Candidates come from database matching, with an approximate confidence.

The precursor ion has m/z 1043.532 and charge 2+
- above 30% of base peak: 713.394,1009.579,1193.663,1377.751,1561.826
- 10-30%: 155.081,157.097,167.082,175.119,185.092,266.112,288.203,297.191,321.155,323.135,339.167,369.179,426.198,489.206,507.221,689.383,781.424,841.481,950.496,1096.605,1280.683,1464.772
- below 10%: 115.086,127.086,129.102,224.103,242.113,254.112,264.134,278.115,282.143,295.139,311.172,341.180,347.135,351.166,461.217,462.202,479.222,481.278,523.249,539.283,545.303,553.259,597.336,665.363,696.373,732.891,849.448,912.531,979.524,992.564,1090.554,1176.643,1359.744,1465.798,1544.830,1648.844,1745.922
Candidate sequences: {"EGPGPSPSPSPSPAKPAGAELR": "99%"}
PTMs: none
Theoretical neutral mass: 2085.0491 Da
Precursor neutral mass: 2085.049 Da
Stretches of unproven order: E1-G2, P3-G4, P16-A17, G18-E20
Peaks accounted for: 127.086 is internal-GP-CO; 155.081 is internal-GP; 157.097 is internal-PS-CO; 167.082 is internal-PS-H2O; 175.119 is y1; 185.092 is internal-PS; 224.103 is internal-GPS-H2O; 242.113 is internal-GPS; 264.134 is internal-PSP-H2O; 266.112 is b3-H2O; 282.143 is internal-PSP; 288.203 is y2; 297.191 is internal-PAK; 323.135 is b4-H2O; 339.167 is internal-PGPS; 369.179 is internal-PSPS; 426.198 is internal-PAGAE; 481.278 is internal-PSPAK; 507.221 is b6-H2O; 523.249 is internal-PGPSPS; 539.283 is internal-PAGAEL; 545.303 is y5; 553.259 is internal-PSPSPS; 597.336 is y12++; 689.383 is y14++; 696.373 is y7-NH3; 713.394 is y7; 732.891 is y15++; 781.424 is y16++; 841.481 is y8; 912.531 is y9; 950.496 is y20++; 992.564 is y10-NH3; 1009.579 is y10; 1096.605 is y11; 1176.643 is y12-NH3; 1193.663 is y12; 1280.683 is y13; 1359.744 is y14-H2O; 1377.751 is y14; 1464.772 is y15; 1544.830 is y16-NH3; 1561.826 is y16; 1648.844 is y17; 1745.922 is y18

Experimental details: The spectra were recorded with HCD fragmentation. The peptides are synthetic standards.